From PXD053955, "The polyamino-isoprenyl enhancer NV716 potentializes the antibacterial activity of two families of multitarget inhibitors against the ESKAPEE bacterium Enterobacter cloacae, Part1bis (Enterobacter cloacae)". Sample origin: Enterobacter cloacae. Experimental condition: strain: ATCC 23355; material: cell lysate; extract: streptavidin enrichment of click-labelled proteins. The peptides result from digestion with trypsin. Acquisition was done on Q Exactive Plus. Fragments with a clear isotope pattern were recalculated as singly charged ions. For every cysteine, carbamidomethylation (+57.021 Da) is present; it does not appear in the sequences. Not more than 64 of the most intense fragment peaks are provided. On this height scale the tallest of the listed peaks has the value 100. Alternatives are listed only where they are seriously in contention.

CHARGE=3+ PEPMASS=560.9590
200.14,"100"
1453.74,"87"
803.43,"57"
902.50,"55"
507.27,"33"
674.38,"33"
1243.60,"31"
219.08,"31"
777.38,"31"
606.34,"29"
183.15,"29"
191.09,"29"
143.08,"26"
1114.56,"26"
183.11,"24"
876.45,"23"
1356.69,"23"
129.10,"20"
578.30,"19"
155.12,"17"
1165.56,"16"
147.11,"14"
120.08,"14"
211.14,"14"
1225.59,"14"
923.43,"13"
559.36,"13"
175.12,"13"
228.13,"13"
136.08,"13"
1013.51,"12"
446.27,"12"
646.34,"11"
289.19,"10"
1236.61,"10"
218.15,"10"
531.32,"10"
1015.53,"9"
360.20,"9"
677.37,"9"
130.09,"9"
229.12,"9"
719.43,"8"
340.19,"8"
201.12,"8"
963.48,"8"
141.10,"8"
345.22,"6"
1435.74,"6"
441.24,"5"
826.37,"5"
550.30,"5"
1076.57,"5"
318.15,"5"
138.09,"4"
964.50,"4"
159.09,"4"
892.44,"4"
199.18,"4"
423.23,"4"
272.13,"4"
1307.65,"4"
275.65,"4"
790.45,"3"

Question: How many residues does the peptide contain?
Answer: 15 amino acid residues.

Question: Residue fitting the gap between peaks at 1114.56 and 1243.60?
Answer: Taking the difference yields 129.04, in agreement with glutamate (E), residue mass 129.04.

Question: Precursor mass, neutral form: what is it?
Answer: M = (m/z − 1.00728) × 3 = 1679.855 Da.

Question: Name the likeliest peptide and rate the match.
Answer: NLPIETHVMDLEAAK
Certainty: 99%
Other candidates: none

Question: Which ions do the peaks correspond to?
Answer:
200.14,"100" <a2>
1453.74,"87" <y13>
803.43,"57" <unknown>
902.50,"55" <unknown>
507.27,"33" <unknown>
674.38,"33" <unknown>
1243.60,"31" <y11>
219.08,"31" <unknown>
777.38,"31" <y7>
606.34,"29" <unknown>
183.15,"29" <int. LP-CO>
191.09,"29" <unknown>
143.08,"26" <int. AA>
1114.56,"26" <y10>
183.11,"24" <unknown>
876.45,"23" <y8>
1356.69,"23" <y12>
129.10,"20" <y1-H2O>
578.30,"19" <int. PIETH>
155.12,"17" <unknown>
1165.56,"16" <unknown>
147.11,"14" <y1>
120.08,"14" <unknown>
211.14,"14" <int. LP>
1225.59,"14" <y11-H2O>
923.43,"13" <unknown>
559.36,"13" <unknown>
175.12,"13" <unknown>
228.13,"13" <b2>
136.08,"13" <unknown>
1013.51,"12" <y9>
446.27,"12" <unknown>
646.34,"11" <y6>
289.19,"10" <y3>
1236.61,"10" <unknown>
218.15,"10" <y2>
531.32,"10" <y5>
1015.53,"9" <unknown>
360.20,"9" <unknown>
677.37,"9" <int. PIETHV>
130.09,"9" <y1-NH3>
229.12,"9" <int. DL>
719.43,"8" <unknown>
340.19,"8" <int. PIE>
201.12,"8" <y2-NH3>
963.48,"8" <unknown>
141.10,"8" <unknown>
345.22,"6" <unknown>
1435.74,"6" <y13-H2O>
441.24,"5" <int. PIET>
826.37,"5" <unknown>
550.30,"5" <unknown>
1076.57,"5" <unknown>
318.15,"5" <unknown>
138.09,"4" <unknown>
964.50,"4" <unknown>
159.09,"4" <unknown>
892.44,"4" <unknown>
199.18,"4" <unknown>
423.23,"4" <unknown>
272.13,"4" <unknown>
1307.65,"4" <unknown>
275.65,"4" <unknown>
790.45,"3" <unknown>

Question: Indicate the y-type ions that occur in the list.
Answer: y1, y2, y3, y5, y6, y7, y8, y9, y10, y11, y12 and y13.